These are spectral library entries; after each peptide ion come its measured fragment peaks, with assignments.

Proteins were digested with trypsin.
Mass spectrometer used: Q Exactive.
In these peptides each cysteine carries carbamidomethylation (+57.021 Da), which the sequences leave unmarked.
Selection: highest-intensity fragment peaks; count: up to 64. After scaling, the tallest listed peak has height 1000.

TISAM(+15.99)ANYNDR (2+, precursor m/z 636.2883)
89.8714 | 16; 100.7566 | 16; 100.7583 | 16; 101.0716 | 100; 102.0556 | 19;
103.5829 | 17; 110.0719 | 24; 112.0513 | 22; 113.7429 | 22; 113.7457 | 16;
129.0665 | 19; 129.1026 | 78; 129.4152 | 22; 131.0818 | 68 [int. SA-CO]; 132.1760 | 20;
136.0620 | 27; 136.0762 | 30 [imm(Y)]; 138.0551 | 20; 143.1183 | 31; 147.1130 | 32;
152.0570 | 28; 159.0767 | 21 [int. SA]; 165.5450 | 16; 172.2978 | 16; 173.1288 | 22;
175.1194 | 168 [y1+]; 187.1446 | 1000 [a2+]; 204.2845 | 16; 204.3439 | 84; 204.3508 | 159;
204.3561 | 29; 204.3605 | 40; 204.3648 | 49; 204.3689 | 24; 215.1395 | 177 [b2+];
232.0830 | 20; 291.1866 | 20; 297.1554 | 18; 302.1716 | 24 [b3+]; 306.0184 | 16;
306.1118 | 26 [int. SAM(+15.99)]; 340.0139 | 18; 404.1883 | 21 [y3+]; 482.4629 | 17; 516.0425 | 19;
535.8417 | 17; 567.2541 | 24 [y4+]; 650.4235 | 19; 669.6094 | 17; 679.4093 | 16;
681.2963 | 73 [y5+]; 751.6935 | 16; 752.3339 | 121 [y6+]; 809.3650 | 17; 835.3683 | 65 [y7-CH4SO+];
843.4323 | 88; 854.6861 | 24; 899.3694 | 61 [y7+]; 906.4069 | 23 [y8-CH4SO+]; 970.4104 | 16 [y8+];
993.4412 | 237 [y9-CH4SO+]; 1057.4387 | 126 [y9+]; 1164.7487 | 18; 1212.4896 | 16
ID confidence: very high, 99%

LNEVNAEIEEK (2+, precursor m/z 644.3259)
101.0716 | 132; 102.0556 | 148 [imm(E)]; 110.0717 | 96; 113.7405 | 34; 129.1026 | 383 [y1-H2O+];
130.0866 | 126 [y1-NH3+]; 136.0759 | 43; 141.1025 | 33; 147.1130 | 194 [y1+]; 169.0974 | 35;
181.0610 | 33; 183.1132 | 472; 186.0877 | 230 [int. NA]; 200.1395 | 187 [a2+]; 201.0873 | 67 [int. AE];
201.1235 | 98 [int. EV-CO]; 204.7037 | 238; 211.1081 | 508 [b2-NH3+]; 211.1440 | 36; 214.1186 | 34 [int. VN];
216.0982 | 140 [int. NE-CO]; 226.0827 | 158 [int. NE-H2O]; 228.1346 | 1000 [b2+]; 229.1187 | 32 [int. EV]; 243.1089 | 84;
243.1340 | 75 [int. EI]; 244.0930 | 385 [int. NE]; 258.1450 | 171 [y2-H2O+]; 276.1558 | 235 [y2+]; 280.1295 | 39;
285.1561 | 44 [int. VNA]; 315.1302 | 226 [int. NAE]; 325.1507 | 130 [int. NEV-H2O]; 340.1504 | 245 [b3-NH3+]; 343.1607 | 194 [int. NEV];
355.1251 | 112; 357.1771 | 525 [b3+]; 369.1768 | 41; 372.1508 | 36; 372.1774 | 38 [int. EIE];
387.1880 | 322 [y3-H2O+]; 393.2130 | 139; 405.1982 | 228 [y3+]; 411.2242 | 248; 414.1985 | 90 [int. EVNA];
426.1984 | 80; 428.2147 | 150 [int. NAEI]; 454.1934 | 42; 518.2830 | 269 [y4+]; 543.2433 | 64;
557.2570 | 34; 629.3147 | 43 [y5-H2O+]; 647.3256 | 153 [y5+]; 718.3632 | 259 [y6+]; 719.3829 | 117;
815.3774 | 84 [y7-NH3+]; 818.4532 | 177; 832.4062 | 742 [y7+]; 917.5224 | 70; 931.4747 | 479 [y8+];
973.5356 | 39; 1045.5771 | 39; 1060.5171 | 322 [y9+]; 1174.5573 | 99 [y10+]
ID confidence: very high, 99%

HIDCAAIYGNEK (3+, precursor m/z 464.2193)
101.0714 | 52; 102.0553 | 21 [imm(E)]; 110.0717 | 212 [imm(H)]; 116.0168 | 55; 119.0494 | 64;
120.0810 | 85; 129.1024 | 146 [y1-H2O+]; 130.0652 | 55; 130.0864 | 129 [y1-NH3+]; 133.0432 | 21 [imm(C(cam))];
136.0758 | 1000 [imm(Y)]; 141.1022 | 19; 147.1128 | 83 [y1+]; 157.0972 | 24; 157.1336 | 112;
158.0925 | 21; 159.0917 | 208; 167.0815 | 115; 175.1079 | 125; 175.1192 | 181;
183.1494 | 20; 184.1081 | 52; 185.0922 | 54; 192.1019 | 232; 199.1078 | 39;
202.0858 | 25; 203.1025 | 61; 204.9886 | 131; 214.1010 | 93; 221.0921 | 21 [int. YG];
223.1552 | 63 [a2+]; 227.1024 | 45; 232.1113 | 19; 237.1233 | 126; 240.1342 | 48;
242.0957 | 85; 251.1501 | 61 [b2+]; 258.1446 | 22 [y2-H2O+]; 260.1393 | 40; 265.1183 | 37;
276.1552 | 41 [y2+]; 288.1339 | 18; 335.1346 | 19 [int. YGN]; 361.0256 | 60; 373.1724 | 19 [y3-NH3+];
383.2037 | 24; 390.1980 | 45 [y3+]; 435.1982 | 68; 447.2199 | 140 [y4+]; 453.2093 | 70;
526.2086 | 96 [b4+]; 554.2568 | 102; 555.1981 | 18; 589.3311 | 87; 597.2454 | 130 [b5+];
610.2835 | 179 [y5+]; 651.3576 | 81; 667.3414 | 140; 668.2828 | 160 [b6+]; 718.3725 | 48;
723.3663 | 48 [y6+]; 738.3891 | 163; 815.4247 | 18; 924.4676 | 88
ID confidence: very high, 99%

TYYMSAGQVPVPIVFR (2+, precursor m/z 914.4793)
129.4073 | 78; 133.3942 | 69; 136.0759 | 655 [imm(Y)]; 138.0548 | 81; 148.5547 | 71;
159.0916 | 98; 171.0766 | 106; 172.1666 | 65; 175.1193 | 335 [y1+]; 197.1288 | 73 [int. VP];
199.4119 | 83; 204.3228 | 783; 204.3290 | 297; 204.3328 | 332; 204.3371 | 127;
228.0686 | 68; 237.1235 | 317 [a2+]; 239.6893 | 79; 254.1501 | 72; 265.1189 | 505 [b2+];
267.4210 | 76; 299.5173 | 72; 302.5105 | 86; 324.5162 | 67; 338.9617 | 66;
359.4643 | 87; 364.1329 | 116; 371.1404 | 71; 402.1440 | 136; 420.1549 | 162;
428.1823 | 305 [b3+]; 631.3931 | 372 [y5+]; 827.5156 | 903 [y7+]; 926.5824 | 138 [y8+]; 943.7668 | 66;
983.5529 | 1000; 1082.6210 | 154; 1111.6639 | 473 [y10+]; 1182.7012 | 124 [y11+]; 1197.6440 | 306;
1269.7302 | 372 [y12+]; 1296.7158 | 296; 1400.7723 | 120 [y13+]; 1409.8016 | 99; 1567.8649 | 95
ID confidence: very high, 99%

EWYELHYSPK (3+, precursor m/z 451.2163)
101.0716 | 79; 102.0555 | 109 [a1+]; 110.0718 | 285 [imm(H)]; 115.0870 | 21; 116.0710 | 85;
119.0495 | 33; 120.0812 | 215; 122.0815 | 41; 129.1025 | 256 [y1-H2O+]; 130.0654 | 200;
130.0866 | 135 [y1-NH3+]; 132.0810 | 174; 134.9935 | 44; 136.0759 | 1000 [imm(Y)]; 139.0505 | 36;
143.1181 | 74; 147.1129 | 199 [y1+]; 153.0660 | 79; 157.0611 | 64; 159.0765 | 42;
159.0919 | 114 [imm(W)]; 170.0603 | 79; 171.1131 | 53; 173.0924 | 34; 175.1192 | 78;
182.0815 | 21; 185.1650 | 53; 187.0868 | 144; 187.1444 | 350; 199.1807 | 45;
201.1236 | 89; 204.2838 | 112; 204.2934 | 31; 210.0256 | 97; 215.1394 | 111;
225.1025 | 54; 226.1554 | 44 [y2-H2O+]; 244.1657 | 158 [y2+]; 246.1814 | 41; 251.1499 | 69;
253.0972 | 41; 254.1498 | 50; 265.1185 | 154; 270.1239 | 448; 279.1703 | 33;
280.1085 | 75; 288.1347 | 38 [a2+]; 293.1133 | 133; 298.1189 | 52 [b2-H2O+]; 301.1295 | 41;
303.1777 | 98; 304.3311 | 40; 331.1973 | 82 [y3+]; 362.1824 | 42 [int. ELH-H2O]; 380.1935 | 34 [int. ELH];
388.1617 | 48 [int. HYS]; 494.2619 | 108 [y4+]; 501.2453 | 34 [int. LHYS]; 518.2935 | 57; 631.3196 | 99 [y5+];
631.3769 | 91; 744.4058 | 100 [y6+]; 873.4452 | 40 [y7+]; 891.4199 | 50
ID confidence: very high, 99%